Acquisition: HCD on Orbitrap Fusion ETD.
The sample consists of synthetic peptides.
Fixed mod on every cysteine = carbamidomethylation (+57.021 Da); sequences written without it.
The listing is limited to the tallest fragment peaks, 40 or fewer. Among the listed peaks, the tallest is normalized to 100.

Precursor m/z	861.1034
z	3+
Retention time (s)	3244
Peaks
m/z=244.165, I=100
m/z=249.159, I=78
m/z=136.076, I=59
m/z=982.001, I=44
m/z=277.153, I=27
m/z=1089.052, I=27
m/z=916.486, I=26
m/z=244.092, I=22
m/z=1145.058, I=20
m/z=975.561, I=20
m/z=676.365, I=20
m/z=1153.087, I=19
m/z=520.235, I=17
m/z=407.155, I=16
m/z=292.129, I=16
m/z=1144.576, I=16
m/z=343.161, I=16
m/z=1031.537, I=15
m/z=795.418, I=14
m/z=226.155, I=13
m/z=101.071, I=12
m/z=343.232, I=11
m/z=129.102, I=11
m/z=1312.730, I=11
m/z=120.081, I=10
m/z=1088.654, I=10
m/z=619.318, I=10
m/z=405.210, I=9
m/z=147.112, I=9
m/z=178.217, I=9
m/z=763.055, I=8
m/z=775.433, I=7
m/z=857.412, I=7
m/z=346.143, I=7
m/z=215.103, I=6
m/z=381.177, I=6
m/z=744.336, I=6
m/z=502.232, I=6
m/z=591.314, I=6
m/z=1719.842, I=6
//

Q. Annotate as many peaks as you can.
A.
| m/z | ion |
|---|---|
| 147.112 | y1 |
| 244.165 | y2 |
| 343.232 | y3 |
| 676.365 | y6 |
| 775.433 | y7 |
| 975.561 | y9 |
| 1088.654 | y10 |
| 1312.730 | y12 |
| 795.418 | y14(2+) |
| 916.486 | y16(2+) |
| 1031.537 | y18(2+) |
| 1089.052 | y19(2+) |
| 1153.087 | y20(2+) |
| 277.153 | b2 |
| 405.210 | b3 |
| 520.235 | b4 |
| 619.318 | b5 |
| 1719.842 | b14 |
| 982.001 | b17(2+) |
| 129.102 | y1-H2O |
| 226.155 | y2-H2O |
| 1144.576 | y20-NH3(2+) |
| 502.232 | b4-H2O |
| 249.159 | a2 |
| 591.314 | a5 |
| 215.103 | DV internal |
| 244.092 | QD internal |
| 292.129 | YQ internal |
| 343.161 | QDV internal |
| 346.143 | DVM internal |
| 407.155 | YQD internal |
| 101.071 | Imm-Q |
| 120.081 | Imm-F |
| 136.076 | Imm-Y |

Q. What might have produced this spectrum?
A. LYQDVMLENYSHLLSVGFEVPK, confident

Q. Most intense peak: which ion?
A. The peak at m/z 244.165 belongs to y2, i.e. the last 2 residues (PK), charge 1+.

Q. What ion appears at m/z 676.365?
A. The peak at m/z 676.365 comes from y6, that is, the last 6 residues (GFEVPK), charge 1+.

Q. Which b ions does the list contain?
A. b2, b3, b4, b5, b14 and b17.